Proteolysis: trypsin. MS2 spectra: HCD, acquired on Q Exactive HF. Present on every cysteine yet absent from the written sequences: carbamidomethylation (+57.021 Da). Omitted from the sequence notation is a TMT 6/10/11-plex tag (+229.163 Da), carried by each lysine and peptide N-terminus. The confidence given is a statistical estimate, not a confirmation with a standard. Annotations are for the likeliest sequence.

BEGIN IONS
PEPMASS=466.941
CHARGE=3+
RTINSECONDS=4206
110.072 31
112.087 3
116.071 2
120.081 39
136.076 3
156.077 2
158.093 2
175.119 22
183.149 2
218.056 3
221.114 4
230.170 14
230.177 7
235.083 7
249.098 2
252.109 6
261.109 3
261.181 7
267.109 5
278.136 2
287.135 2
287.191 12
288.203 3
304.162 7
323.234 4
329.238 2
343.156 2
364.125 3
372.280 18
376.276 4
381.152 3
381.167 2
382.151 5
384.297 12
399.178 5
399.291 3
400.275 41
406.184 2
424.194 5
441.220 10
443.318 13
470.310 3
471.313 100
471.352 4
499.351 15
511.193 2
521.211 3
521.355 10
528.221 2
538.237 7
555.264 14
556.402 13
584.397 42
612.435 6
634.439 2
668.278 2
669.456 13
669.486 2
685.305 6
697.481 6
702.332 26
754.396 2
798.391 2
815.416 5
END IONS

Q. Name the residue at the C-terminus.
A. Arginine [R].

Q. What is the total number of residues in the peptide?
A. It contains 10 residues.

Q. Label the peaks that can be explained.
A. 471.313 -> b3, 584.397 -> b4, 400.275 -> b2, 120.081 -> immonium F, 110.072 -> immonium H, 702.332 -> y5, 175.119 -> y1, 372.280 -> a2, 230.170 -> whole tag, 555.264 -> y4, 443.318 -> a3, 556.402 -> a4, 287.191 -> b1, 441.220 -> y3, 538.237 -> y4-NH3, 304.162 -> y2, 252.109 -> internal NH, 685.305 -> y5-NH3, 697.481 -> b5, 424.194 -> y3-NH3, 267.109 -> internal HE, 815.416 -> y6, 399.178 -> internal FNH, 221.114 -> y3^2, 112.087 -> immonium R-NH3, 381.152 -> internal NHE, 528.221 -> internal FNHE, 158.093 -> y1-NH3, 287.135 -> y2-NH3, 249.098 -> internal HE-H2O, 798.391 -> y6-NH3, 343.156 -> y5-NH3^2, 278.136 -> y4^2, 669.486 -> a5

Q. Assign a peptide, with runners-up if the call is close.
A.
1. GIALIFNHER (0.99)

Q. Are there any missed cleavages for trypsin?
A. The peptide contains none.

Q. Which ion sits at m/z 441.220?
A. The ion y3 gives the peak at m/z 441.220; it corresponds to the last 3 residues (HER), charge 1+.

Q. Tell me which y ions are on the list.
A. y1, y2, y3, y4, y5 and y6.